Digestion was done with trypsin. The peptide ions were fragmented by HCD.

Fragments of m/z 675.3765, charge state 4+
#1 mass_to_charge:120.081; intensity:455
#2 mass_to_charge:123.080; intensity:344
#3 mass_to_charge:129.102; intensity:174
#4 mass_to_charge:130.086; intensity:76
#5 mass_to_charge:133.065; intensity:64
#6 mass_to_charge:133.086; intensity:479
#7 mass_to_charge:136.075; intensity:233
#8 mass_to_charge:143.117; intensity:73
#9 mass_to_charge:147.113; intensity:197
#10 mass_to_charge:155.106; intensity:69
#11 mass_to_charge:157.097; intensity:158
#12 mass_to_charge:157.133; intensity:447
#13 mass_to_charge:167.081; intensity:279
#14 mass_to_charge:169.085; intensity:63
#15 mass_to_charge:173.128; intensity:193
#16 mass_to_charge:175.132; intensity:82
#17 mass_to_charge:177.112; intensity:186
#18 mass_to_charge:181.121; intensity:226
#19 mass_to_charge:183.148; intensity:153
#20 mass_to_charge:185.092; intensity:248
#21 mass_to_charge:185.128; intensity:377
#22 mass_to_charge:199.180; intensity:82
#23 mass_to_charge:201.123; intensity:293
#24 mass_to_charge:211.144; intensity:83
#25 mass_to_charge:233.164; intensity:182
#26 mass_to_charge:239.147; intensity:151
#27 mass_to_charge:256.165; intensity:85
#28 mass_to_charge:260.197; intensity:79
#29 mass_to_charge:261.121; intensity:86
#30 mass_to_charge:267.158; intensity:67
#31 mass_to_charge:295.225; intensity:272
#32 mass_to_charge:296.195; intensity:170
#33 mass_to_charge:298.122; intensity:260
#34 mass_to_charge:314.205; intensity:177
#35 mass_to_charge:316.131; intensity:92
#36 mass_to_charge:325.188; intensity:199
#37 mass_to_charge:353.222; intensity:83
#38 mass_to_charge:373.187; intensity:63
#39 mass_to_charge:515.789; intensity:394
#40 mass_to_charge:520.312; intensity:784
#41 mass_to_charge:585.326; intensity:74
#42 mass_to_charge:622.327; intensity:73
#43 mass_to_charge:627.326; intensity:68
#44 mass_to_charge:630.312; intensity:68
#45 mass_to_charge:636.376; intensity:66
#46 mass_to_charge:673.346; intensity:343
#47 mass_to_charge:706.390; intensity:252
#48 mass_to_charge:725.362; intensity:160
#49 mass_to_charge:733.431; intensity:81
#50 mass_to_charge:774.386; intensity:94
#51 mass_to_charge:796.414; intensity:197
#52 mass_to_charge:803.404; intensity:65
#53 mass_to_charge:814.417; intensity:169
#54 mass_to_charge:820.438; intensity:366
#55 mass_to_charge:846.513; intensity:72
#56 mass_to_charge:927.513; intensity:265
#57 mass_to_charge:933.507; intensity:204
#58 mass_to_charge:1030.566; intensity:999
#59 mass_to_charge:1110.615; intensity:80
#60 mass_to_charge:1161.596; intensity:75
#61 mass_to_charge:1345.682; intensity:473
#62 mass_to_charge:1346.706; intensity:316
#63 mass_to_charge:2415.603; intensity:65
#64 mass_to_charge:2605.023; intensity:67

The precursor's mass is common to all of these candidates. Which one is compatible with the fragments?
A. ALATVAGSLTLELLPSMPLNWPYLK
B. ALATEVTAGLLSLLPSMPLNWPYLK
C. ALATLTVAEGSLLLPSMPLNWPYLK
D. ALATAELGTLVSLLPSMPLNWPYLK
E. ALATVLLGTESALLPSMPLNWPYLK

Option B.

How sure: 0.99
Annotated peaks:
m/z 147.11: y1
m/z 260.20: y2
m/z 520.31: y4
m/z 706.39: y5
m/z 820.44: y6
m/z 933.51: y7
m/z 1030.57: y8
m/z 515.79: y8++
m/z 1161.60: y9
m/z 1345.68: y11
m/z 673.35: y11++
m/z 185.13: b2
m/z 256.17: b3
m/z 585.33: b6
m/z 814.42: b9
m/z 927.51: b10
m/z 129.10: y1-H2O
m/z 130.09: y1-NH3
m/z 803.40: y6-NH3
m/z 796.41: b9-H2O
m/z 157.13: a2
m/z 157.10: PS-CO internal
m/z 167.08: PS-H2O internal
m/z 173.13: VT-CO internal
m/z 183.15: LP-CO internal
m/z 185.09: PS internal
m/z 201.12: VT internal
m/z 211.14: LP internal
m/z 261.12: PY internal
m/z 296.20: LLS-H2O internal
m/z 298.12: PSM-H2O internal
m/z 314.21: LLS internal
m/z 316.13: PSM internal
m/z 325.19: PLN internal
m/z 136.08: imm Y